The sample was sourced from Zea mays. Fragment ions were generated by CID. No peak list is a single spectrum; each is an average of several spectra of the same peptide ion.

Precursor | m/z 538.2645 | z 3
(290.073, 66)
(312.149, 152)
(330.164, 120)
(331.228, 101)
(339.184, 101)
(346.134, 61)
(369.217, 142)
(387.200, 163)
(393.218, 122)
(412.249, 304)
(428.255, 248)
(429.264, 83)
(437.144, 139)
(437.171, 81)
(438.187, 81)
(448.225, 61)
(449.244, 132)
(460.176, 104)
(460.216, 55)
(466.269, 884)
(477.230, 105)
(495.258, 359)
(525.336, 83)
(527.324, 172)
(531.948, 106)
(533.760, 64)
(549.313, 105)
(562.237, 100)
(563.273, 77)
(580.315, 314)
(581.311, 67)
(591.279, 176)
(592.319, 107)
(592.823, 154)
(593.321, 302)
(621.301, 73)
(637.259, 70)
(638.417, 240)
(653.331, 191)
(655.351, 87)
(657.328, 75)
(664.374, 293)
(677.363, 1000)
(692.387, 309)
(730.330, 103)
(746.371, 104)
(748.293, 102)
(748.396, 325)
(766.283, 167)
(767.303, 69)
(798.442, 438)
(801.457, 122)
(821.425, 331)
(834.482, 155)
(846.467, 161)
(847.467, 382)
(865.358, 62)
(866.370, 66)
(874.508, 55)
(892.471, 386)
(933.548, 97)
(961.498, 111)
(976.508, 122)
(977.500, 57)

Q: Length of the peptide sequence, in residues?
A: The peptide has 14 residues.

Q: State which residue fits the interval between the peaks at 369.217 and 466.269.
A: The spacing of 97.052 matches proline (P), whose residue mass is 97.053.

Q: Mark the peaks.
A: {"y3 +PPR": 369.217, "y4 +P": 466.269, "y5 +N": 580.315, "y6 +P": 677.363, "y6++": 339.184, "y7 +A": 748.396, "y8 +V": 847.467, "y9 +E": 976.508, "b3 +DTL": 330.164, "b4 +F": 477.230, "b5 +C(+57.02)": 637.259, "b6 +E": 766.283, "b7 +V": 865.358, "y4-NH3": 449.244, "y5-NH3": 563.273, "b3-H2O": 312.149, "b6-H2O": 748.293, "internal FC(+57.02)E": 437.144, "internal C(+57.02)EVA": 460.176, "y5 13C": 581.311, "b7 13C": 866.370, "y9 13C": 977.500}

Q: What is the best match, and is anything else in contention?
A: DTLFC(+57.02)EVAPNPPPR (almost certain)

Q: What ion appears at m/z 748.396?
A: What appears at m/z 748.396 is y7, namely the last 7 residues (APNPPPR), charge 1+.